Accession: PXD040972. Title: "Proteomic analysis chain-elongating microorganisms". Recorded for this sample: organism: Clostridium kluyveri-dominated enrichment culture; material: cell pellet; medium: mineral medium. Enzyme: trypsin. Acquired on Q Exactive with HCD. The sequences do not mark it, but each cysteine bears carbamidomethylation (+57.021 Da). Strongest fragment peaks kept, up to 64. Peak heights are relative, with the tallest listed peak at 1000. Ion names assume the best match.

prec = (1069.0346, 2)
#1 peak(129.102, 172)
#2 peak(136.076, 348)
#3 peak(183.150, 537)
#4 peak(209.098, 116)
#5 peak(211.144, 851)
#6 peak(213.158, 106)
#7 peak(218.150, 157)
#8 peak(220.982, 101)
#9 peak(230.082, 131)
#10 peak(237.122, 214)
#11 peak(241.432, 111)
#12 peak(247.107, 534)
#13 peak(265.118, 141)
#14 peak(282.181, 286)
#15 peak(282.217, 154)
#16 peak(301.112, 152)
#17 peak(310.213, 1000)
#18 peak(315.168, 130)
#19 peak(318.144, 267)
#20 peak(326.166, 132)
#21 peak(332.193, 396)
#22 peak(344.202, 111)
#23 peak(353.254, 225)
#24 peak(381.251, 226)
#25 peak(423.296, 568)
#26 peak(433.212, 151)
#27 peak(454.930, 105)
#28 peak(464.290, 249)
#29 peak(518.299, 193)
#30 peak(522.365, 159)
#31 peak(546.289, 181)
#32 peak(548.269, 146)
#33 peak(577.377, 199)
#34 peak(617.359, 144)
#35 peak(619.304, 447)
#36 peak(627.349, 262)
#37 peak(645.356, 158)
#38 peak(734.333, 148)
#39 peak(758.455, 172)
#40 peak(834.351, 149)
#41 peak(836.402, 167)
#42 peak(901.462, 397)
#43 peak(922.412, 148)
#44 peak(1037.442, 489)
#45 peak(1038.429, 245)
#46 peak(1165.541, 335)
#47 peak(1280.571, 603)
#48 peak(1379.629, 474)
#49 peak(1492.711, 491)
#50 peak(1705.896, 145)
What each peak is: 218.15 -> y2 +AK, 332.19 -> y3 +N, 548.27 -> y5 +TD, 619.30 -> y6 +A, 734.33 -> y7 +D, 922.41 -> y9 +TS, 1037.44 -> y10 +D, 1165.54 -> y11 +K, 1280.57 -> y12 +D, 1379.63 -> y13 +V, 1492.71 -> y14 +L, 901.46 -> y17^2 +PLV, 265.12 -> b2 +YT, 433.21 -> b4 +AP, 546.29 -> b5 +L, 645.36 -> b6 +V, 758.46 -> b7 +L, 129.10 -> y1-18, 315.17 -> y3-17, 247.11 -> b2-18, 318.14 -> b3-18, 627.35 -> b6-18, 237.12 -> a2, 518.30 -> a5, 183.15 -> internal-PL-28, 211.14 -> internal-PL, 213.16 -> internal-LV, 282.18 -> internal-APL, 301.11 -> internal-DNA, 310.21 -> internal-PLV, 381.25 -> internal-APLV, 423.30 -> internal-PLVL, 522.37 -> internal-PLVLV, 136.08 -> imm(Y)
What it could be:
1) YTAPLVLVDKDTSDATDNAK	0.99
Elemental formula: C92H149N23O35
Theoretical neutral mass: 2136.0586 Da
Precursor error: -1.9 ppm
Share of listed intensity explained: 82%
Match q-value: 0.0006
Measured neutral mass: 2136.055 Da
Residues whose order the peaks leave open: Y1-T2, T12-S13, T16-D17, A19-K20